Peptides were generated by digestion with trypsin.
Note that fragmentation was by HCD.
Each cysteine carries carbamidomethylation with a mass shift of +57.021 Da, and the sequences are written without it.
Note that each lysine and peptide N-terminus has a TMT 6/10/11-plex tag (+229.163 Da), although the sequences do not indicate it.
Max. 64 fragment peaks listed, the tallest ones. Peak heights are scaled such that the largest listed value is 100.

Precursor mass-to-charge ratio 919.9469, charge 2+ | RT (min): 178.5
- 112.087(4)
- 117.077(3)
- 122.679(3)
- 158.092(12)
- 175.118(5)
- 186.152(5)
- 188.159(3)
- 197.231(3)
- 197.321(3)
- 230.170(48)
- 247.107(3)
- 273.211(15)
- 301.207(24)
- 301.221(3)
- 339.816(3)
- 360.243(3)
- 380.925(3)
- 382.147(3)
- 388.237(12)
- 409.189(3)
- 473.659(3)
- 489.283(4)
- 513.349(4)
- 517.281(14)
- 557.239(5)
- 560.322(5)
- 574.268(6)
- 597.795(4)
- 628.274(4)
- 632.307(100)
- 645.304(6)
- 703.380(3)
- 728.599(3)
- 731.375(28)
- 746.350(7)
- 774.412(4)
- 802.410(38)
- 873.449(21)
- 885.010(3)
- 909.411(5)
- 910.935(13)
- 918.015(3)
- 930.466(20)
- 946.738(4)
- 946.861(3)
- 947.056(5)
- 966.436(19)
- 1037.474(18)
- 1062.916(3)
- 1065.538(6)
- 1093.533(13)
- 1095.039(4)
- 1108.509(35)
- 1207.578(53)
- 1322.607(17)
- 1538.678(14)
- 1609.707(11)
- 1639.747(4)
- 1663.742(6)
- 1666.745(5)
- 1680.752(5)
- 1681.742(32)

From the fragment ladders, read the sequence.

For the precursor at m/z 919.9469 in charge state 2+, the neutral mass is 1837.879 Da.

y fragments, read from the C-terminus, starting with one water and one proton (19.018):
y1 175.118: +156.100 = R
y 574.268: +399.150 = a gap (residues unknown)
y 645.304: +71.036 = A
y 746.350: +101.046 = T
y 909.411: +163.061 = Y
y 966.436: +57.025 = G
y 1037.474: +71.038 = A
y 1108.509: +71.035 = A
y 1207.578: +99.069 = V
y 1322.607: +115.029 = D
y 1538.678: +216.071 = a gap (could be D + T, or E + S, in either order)
Beyond the last y ion, up to the whole peptide (MH+): 300.21 = A with the terminal +229.16

The b series is read from the N-terminus and starts from a proton (1.007):
b1 301.207: +300.200 = A with the terminal +229.16
b2 388.237: +87.030 = S
b3 517.281: +129.044 = E
b4 632.307: +115.026 = D
b5 731.375: +99.068 = V
b6 802.410: +71.035 = A
b7 873.449: +71.039 = A
b8 930.466: +57.017 = G
b9 1093.533: +163.067 = Y

Result: ASEDVAAGYTA<gap 399.150>R, incomplete where a mass is shown.

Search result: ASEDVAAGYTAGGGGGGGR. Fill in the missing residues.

- GGGGGGG: calculated 399.150, observed 399.150
Whole peptide: calculated 1837.876 Da, measured 1837.879.

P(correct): 99%
Ions assigned: b(4) at 632.307; y(15) at 1207.578; intact tag at 230.170; b(6) at 802.410; y(14) at 1108.509; b(5) at 731.375; b(1) at 301.207; b(7) at 873.449; b(8) at 930.466; y(12) at 966.436; y(13) at 1037.474; y(16) at 1322.607; a(1) at 273.211; y(18) at 1538.678; b(3) at 517.281; b(9) at 1093.533; precursor-H2O 2+ at 910.935; y(1)-NH3 at 158.092; b(2) at 388.237; y(10) at 746.350; y(9) at 645.304; y(8) at 574.268; a(9) at 1065.538; y(1) at 175.118; y(11) at 909.411; y(8)-NH3 at 557.239; a(3) at 489.283; Imm-R-NH3 at 112.087; a(6) at 774.412; y(9)-NH3 at 628.274; a(2) at 360.243; a(5) at 703.380